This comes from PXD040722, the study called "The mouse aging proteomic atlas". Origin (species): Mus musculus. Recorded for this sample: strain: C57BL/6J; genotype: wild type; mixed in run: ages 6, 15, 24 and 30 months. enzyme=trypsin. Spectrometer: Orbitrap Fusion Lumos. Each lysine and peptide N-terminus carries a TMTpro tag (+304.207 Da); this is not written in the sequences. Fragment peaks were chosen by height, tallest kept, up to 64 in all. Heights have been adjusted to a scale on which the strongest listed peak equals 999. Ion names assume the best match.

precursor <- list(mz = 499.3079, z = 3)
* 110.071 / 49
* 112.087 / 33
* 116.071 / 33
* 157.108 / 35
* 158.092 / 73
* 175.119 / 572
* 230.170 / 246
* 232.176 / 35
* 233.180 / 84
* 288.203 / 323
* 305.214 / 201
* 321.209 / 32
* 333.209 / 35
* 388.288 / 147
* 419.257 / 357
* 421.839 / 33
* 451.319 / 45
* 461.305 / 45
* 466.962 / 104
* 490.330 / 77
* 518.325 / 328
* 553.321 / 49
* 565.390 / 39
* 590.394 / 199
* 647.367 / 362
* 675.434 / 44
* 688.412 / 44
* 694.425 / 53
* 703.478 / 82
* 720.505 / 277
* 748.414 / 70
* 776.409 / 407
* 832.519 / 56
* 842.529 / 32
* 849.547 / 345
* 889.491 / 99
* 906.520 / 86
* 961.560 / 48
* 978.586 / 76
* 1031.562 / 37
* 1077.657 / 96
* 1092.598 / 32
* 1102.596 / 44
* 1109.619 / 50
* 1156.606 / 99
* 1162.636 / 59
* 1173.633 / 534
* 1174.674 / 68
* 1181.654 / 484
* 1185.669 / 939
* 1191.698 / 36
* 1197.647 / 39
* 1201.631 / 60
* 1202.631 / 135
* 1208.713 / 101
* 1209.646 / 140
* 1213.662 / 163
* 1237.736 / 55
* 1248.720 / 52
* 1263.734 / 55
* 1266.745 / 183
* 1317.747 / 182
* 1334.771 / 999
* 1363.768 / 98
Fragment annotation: 175.119 y(1); 720.505 y(3); 849.547 y(4); 978.586 y(5); 1077.657 y(6); 419.257 b(1); 518.325 b(2); 647.367 b(3); 776.409 b(4); 889.491 b(5); 157.108 y(1)-H2O; 158.092 y(1)-NH3; 590.394 y(2)-NH3; 703.478 y(3)-NH3; 832.519 y(4)-NH3; 961.560 y(5)-NH3; 490.330 a(2); 748.414 a(4); 675.434 internal-ELK; 112.087 imm. R-NH3; 305.214 intact tag
Peptide candidates:
#1 NVEELKR: 99%
Error: +0.2 ppm
Explained intensity: 38%
Protein match: Laminin subunit beta-1 (Lamb1, P02469)
Location: 1654-1660
Organism: Mus musculus